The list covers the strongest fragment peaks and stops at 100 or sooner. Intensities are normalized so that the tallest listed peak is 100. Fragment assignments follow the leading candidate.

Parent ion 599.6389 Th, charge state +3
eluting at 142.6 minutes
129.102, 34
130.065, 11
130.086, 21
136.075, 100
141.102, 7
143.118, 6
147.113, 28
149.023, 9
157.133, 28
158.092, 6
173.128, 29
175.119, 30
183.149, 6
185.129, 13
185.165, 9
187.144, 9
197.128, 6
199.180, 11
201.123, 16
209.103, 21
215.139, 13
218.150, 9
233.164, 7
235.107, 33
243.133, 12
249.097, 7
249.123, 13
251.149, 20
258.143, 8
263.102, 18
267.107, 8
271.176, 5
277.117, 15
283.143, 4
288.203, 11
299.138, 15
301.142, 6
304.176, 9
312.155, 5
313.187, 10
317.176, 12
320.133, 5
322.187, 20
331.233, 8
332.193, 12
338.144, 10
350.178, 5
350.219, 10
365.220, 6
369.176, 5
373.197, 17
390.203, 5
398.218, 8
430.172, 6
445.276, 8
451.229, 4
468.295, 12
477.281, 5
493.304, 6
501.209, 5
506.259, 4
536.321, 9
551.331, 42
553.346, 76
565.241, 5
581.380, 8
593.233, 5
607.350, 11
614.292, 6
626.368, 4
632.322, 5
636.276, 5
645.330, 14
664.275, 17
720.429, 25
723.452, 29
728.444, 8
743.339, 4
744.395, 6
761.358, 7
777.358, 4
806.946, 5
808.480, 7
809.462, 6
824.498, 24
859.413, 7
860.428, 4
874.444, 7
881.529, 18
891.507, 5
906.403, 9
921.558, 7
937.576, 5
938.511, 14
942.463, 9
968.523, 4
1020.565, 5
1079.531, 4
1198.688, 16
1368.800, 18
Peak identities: 147.113 = y1 | 331.233 = y3 | 468.295 = y4 | 581.380 = y5 | 728.444 = y6 | 891.507 = y7 | 1020.565 = y8 | 593.233 = b4 | 664.275 = b5 | 777.358 = b6 | 906.403 = b7 | 129.102 = y1-H2O | 130.086 = y1-NH3 | 299.138 = a2 | 565.241 = a4 | 636.276 = a5 | 136.075 = imm(Y)
Rank 1: YYEHAIEYFIHAIK
How sure: 99%
PTMs: none; Elemental formula: C88H121N19O22; Calculated monoisotopic mass: 1795.8934 Da; Cleavages seen: 9 of 13; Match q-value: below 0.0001; Protein match: vesicle-fusing ATPase (G4VPD0); Organism: Schistosoma mansoni; Neutral mass: 1795.895 Da; Order not shown by the fragments: Y1-H4, A12-I13

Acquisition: Sample organism: Schistosoma mansoni. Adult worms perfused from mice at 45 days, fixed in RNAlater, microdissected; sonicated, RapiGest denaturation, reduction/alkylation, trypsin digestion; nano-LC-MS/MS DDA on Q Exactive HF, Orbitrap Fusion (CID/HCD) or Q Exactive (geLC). Sample conditions: material: male posterior third (back end); time: adult, 45 days after mouse infection; sex: male. Proteolysis: trypsin.